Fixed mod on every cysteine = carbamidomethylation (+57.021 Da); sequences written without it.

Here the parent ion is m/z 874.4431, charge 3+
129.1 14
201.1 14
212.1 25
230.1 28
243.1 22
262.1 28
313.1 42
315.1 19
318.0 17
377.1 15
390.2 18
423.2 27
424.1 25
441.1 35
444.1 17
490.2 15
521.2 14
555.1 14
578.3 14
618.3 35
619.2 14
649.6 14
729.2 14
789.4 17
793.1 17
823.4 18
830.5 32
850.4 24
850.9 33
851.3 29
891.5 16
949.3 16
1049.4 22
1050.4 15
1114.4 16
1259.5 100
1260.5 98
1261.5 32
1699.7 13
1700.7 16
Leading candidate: GGVTSFLEMPNTKPLTTTQGALDDK
Confidence: 90%
Chemical formula: C113H185N29O40S
Calculated monoisotopic mass: 2620.3054 Da
Precursor error: +0.8 ppm
Matched intensity: 50%
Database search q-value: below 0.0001
Protein: Dihydroorotase, multifunctional complex type (Tery_2177, Q113B6)
Position in protein: 89-113
Neutral mass: 2620.307 Da
Stretches of unproven order: G1-T4, S5-M9, P10-K13, P14-L15, T16-Q19, G20-A21, D24-K25
Identified fragments: {"262.1": "y_2", "377.1": "y_3", "490.2": "y_4", "618.3": "y_6", "1049.4": "y_10", "1259.5": "y_12", "1699.7": "y_16", "850.9": "y_16++", "315.1": "b_4", "129.1": "y_1-H2O", "729.2": "y_7-NH3", "793.1": "y_15-H2O++", "521.2": "a_6", "1114.4": "b_22-H2O++ or b_22-NH3++", "619.2": "y_6 M+1", "1050.4": "y_10 M+1", "1260.5": "y_12 M+1", "1700.7": "y_16 M+1"}

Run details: Organism: Trichodesmium erythraeum IMS101. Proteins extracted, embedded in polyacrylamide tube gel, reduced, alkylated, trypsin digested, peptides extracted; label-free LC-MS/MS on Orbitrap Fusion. Conditions of this sample: strain: IMS101. Cleavage enzyme: trypsin. Data were collected on Orbitrap Fusion. Fragment m/z values are accurate only to about 0.5.